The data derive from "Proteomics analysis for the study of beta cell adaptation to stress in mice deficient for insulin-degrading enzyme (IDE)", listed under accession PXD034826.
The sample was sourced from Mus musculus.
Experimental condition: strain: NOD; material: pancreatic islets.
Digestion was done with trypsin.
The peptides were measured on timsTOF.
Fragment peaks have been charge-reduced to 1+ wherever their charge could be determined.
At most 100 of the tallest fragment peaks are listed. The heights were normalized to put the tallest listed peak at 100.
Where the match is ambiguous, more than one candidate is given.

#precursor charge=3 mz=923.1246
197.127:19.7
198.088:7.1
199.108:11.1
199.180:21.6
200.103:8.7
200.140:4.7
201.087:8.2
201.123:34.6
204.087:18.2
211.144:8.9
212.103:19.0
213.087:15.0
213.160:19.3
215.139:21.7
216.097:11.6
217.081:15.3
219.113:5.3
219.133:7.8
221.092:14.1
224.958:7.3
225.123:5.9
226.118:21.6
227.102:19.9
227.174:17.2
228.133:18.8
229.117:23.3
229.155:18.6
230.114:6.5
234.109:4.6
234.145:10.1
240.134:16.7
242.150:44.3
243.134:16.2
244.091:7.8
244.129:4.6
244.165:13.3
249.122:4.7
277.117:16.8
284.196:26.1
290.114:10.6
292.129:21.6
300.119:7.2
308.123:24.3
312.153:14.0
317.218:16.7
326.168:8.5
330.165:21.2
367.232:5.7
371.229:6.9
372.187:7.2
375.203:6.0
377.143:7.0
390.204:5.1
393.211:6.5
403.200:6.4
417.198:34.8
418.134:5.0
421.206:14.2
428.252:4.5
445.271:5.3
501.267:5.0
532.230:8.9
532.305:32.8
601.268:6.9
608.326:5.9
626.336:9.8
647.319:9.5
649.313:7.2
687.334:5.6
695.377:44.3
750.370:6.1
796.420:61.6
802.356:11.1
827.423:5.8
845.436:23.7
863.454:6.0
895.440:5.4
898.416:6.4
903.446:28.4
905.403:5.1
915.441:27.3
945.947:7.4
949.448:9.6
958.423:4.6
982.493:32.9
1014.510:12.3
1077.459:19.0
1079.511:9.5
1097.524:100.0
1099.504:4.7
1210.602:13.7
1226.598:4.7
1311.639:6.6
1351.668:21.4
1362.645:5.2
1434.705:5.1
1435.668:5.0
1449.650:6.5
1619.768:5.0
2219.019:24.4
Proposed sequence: YGSIIDTIYQASGSTIDWTYSQGIK (prob. 0.99)
Modified residues: none
Species: Mus musculus
Order not shown by the fragments: Y1-G2, I5-D6, Y9-S14, G23-K25
Peak assignments:
| m/z | ion |
|---|---|
| 1097.524 | y9 |
| 796.420 | y7 |
| 695.377 | y6 |
| 417.198 | internal STID |
| 982.493 | y8 |
| 532.305 | y5 |
| 2219.019 | b20-NH3 |
| 308.123 | b3 |
| 845.436 | b8-H2O |
| 1351.668 | b13-H2O |
| 330.165 | internal IDT |
| 317.218 | y3 |
| 421.206 | b4 |
| 221.092 | b2 |
| 312.153 | internal IDT-H2O |
| 1210.602 | y10 |
| 216.097 | internal ASG |
| 290.114 | b3-H2O |
| 647.319 | y11-H2O^2 |
| 1079.511 | y9-H2O |
| 649.313 | b6 |
| 198.088 | internal ASG-H2O |
| 371.229 | internal GSII |
| 1311.639 | y11 |
| 393.211 | a4 |
| 403.200 | b4-H2O |
| 750.370 | b7 |
| 863.454 | b8 |
| 445.271 | y4 |
| 390.204 | y7-NH3^2 |
| 428.252 | y4-NH3 |